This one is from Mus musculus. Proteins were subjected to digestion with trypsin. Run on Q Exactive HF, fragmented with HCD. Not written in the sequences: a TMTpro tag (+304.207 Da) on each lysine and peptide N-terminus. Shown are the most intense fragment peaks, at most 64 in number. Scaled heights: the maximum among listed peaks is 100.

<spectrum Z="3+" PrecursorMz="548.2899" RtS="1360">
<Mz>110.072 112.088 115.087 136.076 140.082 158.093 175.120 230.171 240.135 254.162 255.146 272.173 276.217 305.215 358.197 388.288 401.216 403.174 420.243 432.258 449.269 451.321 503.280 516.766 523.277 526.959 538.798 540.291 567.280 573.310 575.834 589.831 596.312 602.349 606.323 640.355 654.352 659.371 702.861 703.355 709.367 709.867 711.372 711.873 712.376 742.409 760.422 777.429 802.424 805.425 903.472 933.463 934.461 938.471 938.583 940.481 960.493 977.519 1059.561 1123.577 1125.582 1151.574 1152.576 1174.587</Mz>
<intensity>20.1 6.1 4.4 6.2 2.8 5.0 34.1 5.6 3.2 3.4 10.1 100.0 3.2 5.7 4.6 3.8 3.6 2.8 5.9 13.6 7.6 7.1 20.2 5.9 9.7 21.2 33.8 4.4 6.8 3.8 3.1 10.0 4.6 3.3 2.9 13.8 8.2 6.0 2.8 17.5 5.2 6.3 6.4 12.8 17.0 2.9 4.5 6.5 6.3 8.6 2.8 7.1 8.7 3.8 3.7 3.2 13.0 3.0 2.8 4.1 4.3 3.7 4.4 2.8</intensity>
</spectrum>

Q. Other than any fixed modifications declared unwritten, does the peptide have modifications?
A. Yes, report oxidation on M1.

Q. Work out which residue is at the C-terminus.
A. Residue: arginine (R).

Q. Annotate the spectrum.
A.
y1 +R	175.120
y2 +P	272.173
y3 +E	401.216
y8	977.519
y9++ +V	538.798
y10++ +D	596.312
b2 +M[Oxidation]D	567.280
y1-NH3	158.093
y2-H2O	254.162
y2-NH3	255.146
y4-NH3	540.291
y5-NH3	703.355
y6-NH3	802.424
y7-NH3	903.472
y8-NH3	960.493
y9-NH3	1059.561
y10-NH3	1174.587
b2-CH4SO	503.280
b3-CH4SO	602.349
b4-CH4SO	659.371
b5-CH4SO	760.422
prec-CH4SO+++	526.959
Imm-R-NH3	112.088
Imm-Y	136.076
cleaved tag	305.215

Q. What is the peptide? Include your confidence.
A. M[Oxidation]DVGTVYREPR
Confidence: firm, 99%
Other possibilities: n/a